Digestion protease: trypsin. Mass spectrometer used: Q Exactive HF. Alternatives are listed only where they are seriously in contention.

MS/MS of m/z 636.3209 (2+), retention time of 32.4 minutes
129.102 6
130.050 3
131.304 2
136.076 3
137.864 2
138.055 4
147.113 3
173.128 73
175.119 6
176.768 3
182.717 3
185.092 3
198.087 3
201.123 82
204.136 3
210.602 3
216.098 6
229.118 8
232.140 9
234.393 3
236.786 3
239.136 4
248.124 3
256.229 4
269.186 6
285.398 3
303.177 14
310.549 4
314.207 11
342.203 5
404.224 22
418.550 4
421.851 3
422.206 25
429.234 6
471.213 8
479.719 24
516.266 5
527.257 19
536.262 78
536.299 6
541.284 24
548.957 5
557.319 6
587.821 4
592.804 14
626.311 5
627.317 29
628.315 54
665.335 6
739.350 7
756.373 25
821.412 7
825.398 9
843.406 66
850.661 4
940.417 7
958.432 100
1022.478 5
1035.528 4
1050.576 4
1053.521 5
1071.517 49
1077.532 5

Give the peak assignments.
y1 = 175.119 | y2 = 232.140 | y3 = 303.177 | y4 = 404.224 | y5 = 541.284 | y6 = 628.315 | y7 = 756.373 | y8 = 843.406 | y8²⁺ = 422.206 | y9 = 958.432 | y9²⁺ = 479.719 | y10 = 1071.517 | y10²⁺ = 536.262 | y11²⁺ = 592.804 | b2 = 201.123 | b3 = 314.207 | b4 = 429.234 | b5 = 516.266 | y7-NH3 = 739.350 | y8-H2O = 825.398 | y9-H2O = 940.417 | y10-H2O²⁺ = 527.257 | b6-H2O = 626.311 | a2 = 173.128 | p-H2O²⁺ = 627.317 | internal-SQ-H2O = 198.087 | internal-SQ = 216.098 | internal-LD = 229.118 | internal-LLD = 342.203

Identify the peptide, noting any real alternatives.
SLLDSQSHTAGR [firm]

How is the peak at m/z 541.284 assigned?
m/z 541.284 is y5: the last 5 residues (HTAGR), charge 1+.

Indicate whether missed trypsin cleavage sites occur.
No, none.